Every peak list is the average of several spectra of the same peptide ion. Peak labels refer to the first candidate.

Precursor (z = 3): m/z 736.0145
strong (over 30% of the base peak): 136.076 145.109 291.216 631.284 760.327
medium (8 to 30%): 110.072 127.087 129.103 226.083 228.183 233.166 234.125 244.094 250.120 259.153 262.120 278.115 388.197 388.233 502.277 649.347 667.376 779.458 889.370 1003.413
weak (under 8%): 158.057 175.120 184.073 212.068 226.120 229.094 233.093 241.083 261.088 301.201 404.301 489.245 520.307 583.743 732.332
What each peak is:
136.08,Y immonium
145.11,cleaved tag
226.08,internal EN-H2O
229.09,internal NN
234.13,internal NF-CO
244.09,internal EN
250.12,internal NY-CO
259.15,b1
262.12,internal NF
278.12,internal NY
291.22,y1
388.20,b2
388.23,y2-NH3
489.25,a3
502.28,y3-NH3
631.28,b4
649.35,y4-NH3
732.33,a5
760.33,b5
779.46,y5
889.37,b6
1003.41,b7
Rank 1: [iTRAQ4plex]-NEENEENYNFLFNNK[iTRAQ4plex] 99%
Formula: C91[13C]6H140N24[15N]2O33; Cleavages seen: 8 of 14; Order not shown by the fragments: E3-N4, Y8-F10, L11-N14

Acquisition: The sample was taken from Plasmodium falciparum. Fragmented using HCD.